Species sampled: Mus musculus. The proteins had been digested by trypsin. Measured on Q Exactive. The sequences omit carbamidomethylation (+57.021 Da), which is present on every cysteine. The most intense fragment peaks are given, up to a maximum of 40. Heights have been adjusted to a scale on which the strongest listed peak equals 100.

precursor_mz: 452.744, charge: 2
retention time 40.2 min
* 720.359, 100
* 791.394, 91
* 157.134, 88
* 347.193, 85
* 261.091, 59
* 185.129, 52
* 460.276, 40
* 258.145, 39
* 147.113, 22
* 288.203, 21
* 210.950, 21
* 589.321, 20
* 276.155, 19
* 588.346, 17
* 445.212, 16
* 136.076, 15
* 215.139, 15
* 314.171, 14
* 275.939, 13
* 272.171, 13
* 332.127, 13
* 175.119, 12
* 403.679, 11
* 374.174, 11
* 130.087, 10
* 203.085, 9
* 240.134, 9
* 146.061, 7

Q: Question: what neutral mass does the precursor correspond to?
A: 903.473 Da, where the mass equals 2 times (m/z − 1.00728).

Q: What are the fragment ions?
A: 147.113 [y1 +K], 276.155 [y2 +E], 347.193 [y3 +A], 460.276 [y4 +I], 589.321 [y5 +E], 720.359 [y6 +M], 791.394 [y7 +A], 185.129 [b2 +LA], 445.212 [b4 +ME], 130.087 [y1-NH3], 258.145 [y2-H2O], 157.134 [a2], 203.085 [internal AM], 261.091 [internal ME], 314.171 [internal EIA], 332.127 [internal AME], 374.174 [internal MEI]

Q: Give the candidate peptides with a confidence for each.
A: LAMEIAEK - 99%

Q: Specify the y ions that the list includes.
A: y1, y2, y3, y4, y5, y6 and y7.